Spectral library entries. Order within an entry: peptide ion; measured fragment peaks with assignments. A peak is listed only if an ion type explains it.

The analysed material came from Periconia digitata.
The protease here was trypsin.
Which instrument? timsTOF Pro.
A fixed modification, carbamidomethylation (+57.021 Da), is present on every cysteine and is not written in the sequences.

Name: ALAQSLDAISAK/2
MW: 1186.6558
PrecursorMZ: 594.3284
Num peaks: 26
229.114 16 internal LD
256.164 39 b3+
305.180 71 y3+
313.183 16 internal LAQ
387.185 60 internal SLDA
400.216 12 internal LAQS
453.241 21 b5-H2O+
471.252 18 b5+
489.296 88 y5+
493.265 44 y10-H2O++
550.296 10 y11-NH3++
558.807 20 y11++
586.317 10 y6-H2O+
604.319 184 y6+
681.345 17 b7-H2O+
699.359 43 b7+
717.407 204 y7+
770.398 30 b8+
786.435 46 y8-H2O+
804.440 999 y8+
914.479 135 y9-H2O+
915.473 247 y9-NH3+
932.497 435 y9+
985.528 16 y10-H2O+
986.500 40 y10-NH3+
1003.539 663 y10+
Posterior probability: 99%